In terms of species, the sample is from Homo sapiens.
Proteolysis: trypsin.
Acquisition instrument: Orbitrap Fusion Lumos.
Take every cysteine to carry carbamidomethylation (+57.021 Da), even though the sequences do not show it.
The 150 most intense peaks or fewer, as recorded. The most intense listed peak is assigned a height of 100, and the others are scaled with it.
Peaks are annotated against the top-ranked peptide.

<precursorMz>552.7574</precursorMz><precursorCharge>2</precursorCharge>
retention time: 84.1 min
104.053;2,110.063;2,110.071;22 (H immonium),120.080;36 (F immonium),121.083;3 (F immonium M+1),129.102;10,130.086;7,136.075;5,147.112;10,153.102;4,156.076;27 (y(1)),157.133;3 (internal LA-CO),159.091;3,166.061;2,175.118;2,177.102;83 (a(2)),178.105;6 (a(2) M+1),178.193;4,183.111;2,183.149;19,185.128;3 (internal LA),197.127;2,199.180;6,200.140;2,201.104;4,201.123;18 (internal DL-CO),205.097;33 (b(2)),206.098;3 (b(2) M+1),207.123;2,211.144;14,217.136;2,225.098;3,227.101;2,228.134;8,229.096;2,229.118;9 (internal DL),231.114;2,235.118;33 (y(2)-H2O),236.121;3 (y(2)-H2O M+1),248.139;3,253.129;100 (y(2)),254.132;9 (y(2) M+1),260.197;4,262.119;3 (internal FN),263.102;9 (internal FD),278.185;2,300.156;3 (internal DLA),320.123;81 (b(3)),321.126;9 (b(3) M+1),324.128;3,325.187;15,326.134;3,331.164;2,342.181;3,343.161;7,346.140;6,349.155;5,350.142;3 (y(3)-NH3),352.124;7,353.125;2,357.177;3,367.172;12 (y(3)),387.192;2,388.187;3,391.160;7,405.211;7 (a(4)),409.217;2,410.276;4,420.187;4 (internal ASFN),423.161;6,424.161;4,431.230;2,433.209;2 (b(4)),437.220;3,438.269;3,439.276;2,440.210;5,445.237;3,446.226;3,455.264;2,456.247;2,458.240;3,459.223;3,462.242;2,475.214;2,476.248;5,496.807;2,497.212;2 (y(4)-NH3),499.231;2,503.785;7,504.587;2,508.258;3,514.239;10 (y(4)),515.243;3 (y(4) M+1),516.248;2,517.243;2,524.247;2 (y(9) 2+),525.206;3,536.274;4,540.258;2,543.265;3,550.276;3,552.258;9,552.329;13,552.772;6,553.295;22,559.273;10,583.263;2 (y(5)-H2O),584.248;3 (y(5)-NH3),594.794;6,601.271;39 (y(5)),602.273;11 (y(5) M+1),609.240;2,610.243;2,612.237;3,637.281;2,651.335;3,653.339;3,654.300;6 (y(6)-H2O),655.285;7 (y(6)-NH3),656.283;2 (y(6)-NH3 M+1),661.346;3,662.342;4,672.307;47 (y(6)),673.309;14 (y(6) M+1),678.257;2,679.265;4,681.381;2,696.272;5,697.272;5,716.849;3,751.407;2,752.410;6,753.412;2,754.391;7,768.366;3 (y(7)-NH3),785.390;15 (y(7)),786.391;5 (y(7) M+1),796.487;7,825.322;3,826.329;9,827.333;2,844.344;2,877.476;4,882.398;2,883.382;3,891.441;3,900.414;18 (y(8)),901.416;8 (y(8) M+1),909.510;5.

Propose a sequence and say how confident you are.
GFDLASFNPH - secure

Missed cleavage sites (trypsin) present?
No missed cleavages.

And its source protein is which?
Serum paraoxonase/arylesterase 2 (PON2, Q15165), residues 105 to 114.